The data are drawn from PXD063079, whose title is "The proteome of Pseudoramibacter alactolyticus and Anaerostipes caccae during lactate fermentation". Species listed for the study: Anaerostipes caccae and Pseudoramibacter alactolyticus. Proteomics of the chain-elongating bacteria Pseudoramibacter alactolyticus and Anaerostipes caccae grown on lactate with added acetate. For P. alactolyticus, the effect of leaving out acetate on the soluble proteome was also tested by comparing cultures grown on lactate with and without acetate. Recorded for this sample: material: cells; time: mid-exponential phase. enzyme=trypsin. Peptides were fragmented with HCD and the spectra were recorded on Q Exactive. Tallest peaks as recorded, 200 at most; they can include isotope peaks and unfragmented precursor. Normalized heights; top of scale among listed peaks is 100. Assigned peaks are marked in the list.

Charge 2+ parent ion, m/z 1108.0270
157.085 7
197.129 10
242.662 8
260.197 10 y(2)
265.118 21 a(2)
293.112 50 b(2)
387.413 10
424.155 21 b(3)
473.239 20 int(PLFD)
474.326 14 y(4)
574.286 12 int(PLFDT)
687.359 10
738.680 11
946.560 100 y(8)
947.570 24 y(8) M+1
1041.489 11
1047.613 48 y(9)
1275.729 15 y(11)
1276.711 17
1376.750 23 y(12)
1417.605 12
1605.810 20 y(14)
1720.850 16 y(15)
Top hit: YEMADDNTDLTPLFDTIIK (very high)
Modified residues: none; Elemental formula: C98H151N21O35S; Monoisotopic mass: 2214.0402 Da; Error: -0.3 ppm; Matched intensity: 80%; Cleavages seen: 10 of 18; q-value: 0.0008; Organism: Pseudoramibacter alactolyticus; Precursor neutral mass: 2214.039 Da